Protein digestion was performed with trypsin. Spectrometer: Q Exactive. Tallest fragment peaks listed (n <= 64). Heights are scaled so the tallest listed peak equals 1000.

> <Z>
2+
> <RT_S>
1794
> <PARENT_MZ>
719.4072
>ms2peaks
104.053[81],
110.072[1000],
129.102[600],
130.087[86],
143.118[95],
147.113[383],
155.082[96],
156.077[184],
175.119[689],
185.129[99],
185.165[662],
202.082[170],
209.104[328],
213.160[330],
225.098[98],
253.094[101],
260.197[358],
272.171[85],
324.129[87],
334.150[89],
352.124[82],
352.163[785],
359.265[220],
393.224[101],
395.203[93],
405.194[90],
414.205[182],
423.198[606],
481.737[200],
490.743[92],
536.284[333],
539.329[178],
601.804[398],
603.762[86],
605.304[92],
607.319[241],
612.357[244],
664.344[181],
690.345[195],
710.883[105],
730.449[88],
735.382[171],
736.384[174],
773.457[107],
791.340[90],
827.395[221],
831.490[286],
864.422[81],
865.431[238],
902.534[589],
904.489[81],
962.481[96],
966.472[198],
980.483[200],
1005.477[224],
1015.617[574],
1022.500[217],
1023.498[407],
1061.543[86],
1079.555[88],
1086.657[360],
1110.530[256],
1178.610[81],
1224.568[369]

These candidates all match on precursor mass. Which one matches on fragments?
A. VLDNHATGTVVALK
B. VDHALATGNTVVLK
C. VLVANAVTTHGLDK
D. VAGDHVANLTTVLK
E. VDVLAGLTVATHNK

Answer: B, VDHALATGNTVVLK.

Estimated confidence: 99%
Peak assignments: 110.072 is imm(H); 129.102 is y1-H2O; 130.087 is y1-NH3; 147.113 is y1; 185.129 is int AL; 209.104 is int HA; 225.098 is int DH-CO; 253.094 is int DH; 260.197 is y2; 324.129 is int DHA; 334.150 is b3-H2O; 352.163 is b3; 359.265 is y3; 393.224 is int HALA; 395.203 is a4; 405.194 is b4-H2O; 423.198 is b4; 481.737 is b10-H2O++; 490.743 is b10++; 536.284 is b5; 607.319 is b6; 612.357 is y12++; 710.883 is parent-NH3++; 730.449 is y7; 831.490 is y8; 902.534 is y9; 962.481 is b10-H2O; 980.483 is b10; 1015.617 is y10; 1061.543 is b11-H2O; 1079.555 is b11; 1086.657 is y11; 1178.610 is b12
Probable co-eluting peptide: LVNSGTEATMSAVR (2+, m/z 718.36): 175.119 is y1; 213.160 is b2; 664.344 is y6; 735.382 is y7; 864.422 is y8; 1022.500 is y10